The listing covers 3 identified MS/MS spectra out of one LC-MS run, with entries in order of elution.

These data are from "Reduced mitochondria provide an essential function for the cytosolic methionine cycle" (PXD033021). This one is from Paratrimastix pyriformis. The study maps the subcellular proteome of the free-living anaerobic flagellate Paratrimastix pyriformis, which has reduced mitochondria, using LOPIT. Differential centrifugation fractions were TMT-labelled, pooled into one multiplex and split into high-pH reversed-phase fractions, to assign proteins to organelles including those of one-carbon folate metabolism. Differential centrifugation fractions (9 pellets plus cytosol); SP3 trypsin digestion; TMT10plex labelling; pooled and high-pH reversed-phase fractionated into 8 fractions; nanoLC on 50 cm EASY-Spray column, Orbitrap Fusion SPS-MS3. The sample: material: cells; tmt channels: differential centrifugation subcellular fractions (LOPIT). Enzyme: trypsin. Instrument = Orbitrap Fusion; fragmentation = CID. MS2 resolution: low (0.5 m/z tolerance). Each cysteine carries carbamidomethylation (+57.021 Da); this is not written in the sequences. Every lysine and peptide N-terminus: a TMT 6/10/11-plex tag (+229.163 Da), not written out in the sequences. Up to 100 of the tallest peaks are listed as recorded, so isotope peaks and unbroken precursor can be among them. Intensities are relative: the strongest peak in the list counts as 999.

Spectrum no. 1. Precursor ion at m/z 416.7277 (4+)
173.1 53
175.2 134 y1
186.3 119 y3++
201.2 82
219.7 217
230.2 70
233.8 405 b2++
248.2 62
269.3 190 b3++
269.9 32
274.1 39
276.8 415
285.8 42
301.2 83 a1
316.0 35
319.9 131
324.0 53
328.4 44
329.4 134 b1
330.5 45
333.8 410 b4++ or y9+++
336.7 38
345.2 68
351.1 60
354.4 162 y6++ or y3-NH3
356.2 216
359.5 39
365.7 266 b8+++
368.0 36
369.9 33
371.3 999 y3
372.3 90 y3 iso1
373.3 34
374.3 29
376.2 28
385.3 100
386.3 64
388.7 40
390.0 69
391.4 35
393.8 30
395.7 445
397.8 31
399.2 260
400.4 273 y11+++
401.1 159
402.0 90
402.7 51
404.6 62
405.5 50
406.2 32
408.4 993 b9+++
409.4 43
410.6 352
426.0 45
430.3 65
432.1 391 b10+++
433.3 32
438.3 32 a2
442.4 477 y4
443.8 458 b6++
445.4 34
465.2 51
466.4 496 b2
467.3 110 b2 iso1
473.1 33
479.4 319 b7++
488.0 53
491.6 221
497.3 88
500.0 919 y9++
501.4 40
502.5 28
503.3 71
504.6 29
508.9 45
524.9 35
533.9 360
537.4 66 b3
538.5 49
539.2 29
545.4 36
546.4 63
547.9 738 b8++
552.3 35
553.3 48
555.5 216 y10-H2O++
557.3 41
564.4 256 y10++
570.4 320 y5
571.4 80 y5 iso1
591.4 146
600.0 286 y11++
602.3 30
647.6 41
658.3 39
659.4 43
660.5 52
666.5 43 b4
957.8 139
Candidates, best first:
- VHAEYGAHQAPVR: 99%
Calculated mass: 1662.8793 Da
Error: +1.4 ppm

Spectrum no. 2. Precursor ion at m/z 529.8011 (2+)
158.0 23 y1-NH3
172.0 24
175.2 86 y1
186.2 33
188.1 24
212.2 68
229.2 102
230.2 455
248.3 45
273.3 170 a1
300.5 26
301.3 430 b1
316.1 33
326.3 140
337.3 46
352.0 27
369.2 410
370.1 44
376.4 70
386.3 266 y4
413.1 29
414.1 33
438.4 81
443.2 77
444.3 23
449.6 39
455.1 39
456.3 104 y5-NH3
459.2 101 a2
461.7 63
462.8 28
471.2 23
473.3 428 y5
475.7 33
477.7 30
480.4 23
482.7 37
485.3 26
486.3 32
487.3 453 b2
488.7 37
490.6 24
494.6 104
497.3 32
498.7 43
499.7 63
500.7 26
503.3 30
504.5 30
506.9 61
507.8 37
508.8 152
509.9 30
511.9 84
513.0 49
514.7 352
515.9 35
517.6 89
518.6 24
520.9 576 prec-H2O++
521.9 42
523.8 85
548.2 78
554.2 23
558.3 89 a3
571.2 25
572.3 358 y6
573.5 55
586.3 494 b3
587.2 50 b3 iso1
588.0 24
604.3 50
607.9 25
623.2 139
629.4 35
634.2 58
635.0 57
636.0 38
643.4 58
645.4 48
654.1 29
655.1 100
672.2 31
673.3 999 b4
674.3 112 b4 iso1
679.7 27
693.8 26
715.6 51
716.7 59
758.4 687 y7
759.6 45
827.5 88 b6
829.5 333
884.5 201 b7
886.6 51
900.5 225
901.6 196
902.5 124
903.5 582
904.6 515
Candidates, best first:
- AWVSPGGR: 99%
Calculated mass: 1057.5872 Da
Error: +0.5 ppm

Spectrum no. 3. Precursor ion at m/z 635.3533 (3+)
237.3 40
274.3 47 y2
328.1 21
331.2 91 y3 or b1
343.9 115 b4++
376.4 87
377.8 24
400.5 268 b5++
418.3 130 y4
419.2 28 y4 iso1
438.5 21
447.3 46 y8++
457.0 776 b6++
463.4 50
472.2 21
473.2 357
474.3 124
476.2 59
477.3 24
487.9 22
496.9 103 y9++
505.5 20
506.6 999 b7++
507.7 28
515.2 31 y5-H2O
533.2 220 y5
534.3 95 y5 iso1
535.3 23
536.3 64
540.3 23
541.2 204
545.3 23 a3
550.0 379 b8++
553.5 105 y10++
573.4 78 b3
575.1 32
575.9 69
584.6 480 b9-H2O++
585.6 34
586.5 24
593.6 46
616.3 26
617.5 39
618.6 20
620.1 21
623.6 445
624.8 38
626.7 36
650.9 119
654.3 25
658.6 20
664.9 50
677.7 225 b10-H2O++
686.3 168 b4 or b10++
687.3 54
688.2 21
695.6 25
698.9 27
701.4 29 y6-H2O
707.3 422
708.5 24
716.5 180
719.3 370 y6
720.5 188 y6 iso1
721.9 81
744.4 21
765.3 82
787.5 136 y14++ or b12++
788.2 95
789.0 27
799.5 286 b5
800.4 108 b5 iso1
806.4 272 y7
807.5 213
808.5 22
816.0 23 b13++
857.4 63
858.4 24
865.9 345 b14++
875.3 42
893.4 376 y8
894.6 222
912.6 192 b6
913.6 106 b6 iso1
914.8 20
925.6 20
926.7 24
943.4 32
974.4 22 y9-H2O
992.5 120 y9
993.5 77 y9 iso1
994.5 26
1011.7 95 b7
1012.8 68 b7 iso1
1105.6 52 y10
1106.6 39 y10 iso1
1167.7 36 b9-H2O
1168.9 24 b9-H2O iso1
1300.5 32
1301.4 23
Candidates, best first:
- TQNLLLVSSWDSGVR: 99%
Calculated mass: 1903.0366 Da
Error: +0.8 ppm